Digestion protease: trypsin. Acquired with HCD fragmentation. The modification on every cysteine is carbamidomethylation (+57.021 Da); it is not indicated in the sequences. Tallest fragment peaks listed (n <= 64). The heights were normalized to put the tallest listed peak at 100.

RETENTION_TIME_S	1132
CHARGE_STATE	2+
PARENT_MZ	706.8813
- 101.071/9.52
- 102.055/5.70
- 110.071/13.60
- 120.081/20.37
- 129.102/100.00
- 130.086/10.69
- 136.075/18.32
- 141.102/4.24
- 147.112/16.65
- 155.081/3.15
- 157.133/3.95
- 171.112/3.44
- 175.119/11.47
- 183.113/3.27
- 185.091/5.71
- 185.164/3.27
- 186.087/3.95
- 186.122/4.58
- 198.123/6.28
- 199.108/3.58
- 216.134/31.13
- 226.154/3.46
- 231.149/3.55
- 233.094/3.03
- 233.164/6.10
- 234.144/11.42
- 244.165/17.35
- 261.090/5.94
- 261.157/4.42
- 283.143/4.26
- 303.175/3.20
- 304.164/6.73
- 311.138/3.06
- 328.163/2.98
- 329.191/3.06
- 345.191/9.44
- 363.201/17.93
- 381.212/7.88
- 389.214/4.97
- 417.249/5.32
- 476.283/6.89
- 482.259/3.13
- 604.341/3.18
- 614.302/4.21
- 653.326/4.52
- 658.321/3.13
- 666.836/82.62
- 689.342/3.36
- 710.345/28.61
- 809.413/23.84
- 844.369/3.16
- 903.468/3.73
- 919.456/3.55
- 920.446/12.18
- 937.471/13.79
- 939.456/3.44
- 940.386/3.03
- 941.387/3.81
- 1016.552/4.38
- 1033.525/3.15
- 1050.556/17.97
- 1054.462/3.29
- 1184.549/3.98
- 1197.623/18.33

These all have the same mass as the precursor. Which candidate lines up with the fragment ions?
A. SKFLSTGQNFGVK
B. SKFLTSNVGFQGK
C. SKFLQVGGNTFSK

SKFLQVGGNTFSK, listed as C. Count the b and y ions that match: 7 for A, 7 for B and 14 for C.

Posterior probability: 99%
Ion assignments: 101.071: Imm-Q, 120.081: Imm-F, 129.102: y1-H2O, 130.086: y1-NH3, 147.112: y1, 198.123: b2-H2O, 199.108: b2-NH3, 216.134: b2, 233.164: internal-FL-CO, 234.144: y2, 261.157: internal-FL, 328.163: internal-VGGN, 345.191: b3-H2O, 363.201: b3, 381.212: y3, 389.214: internal-FLQ, 476.283: b4, 482.259: y4, 604.341: b5, 653.326: y6, 710.345: y7, 809.413: y8, 919.456: y9-H2O, 920.446: y9-NH3, 937.471: y9, 1033.525: y10-NH3, 1050.556: y10, 1197.623: y11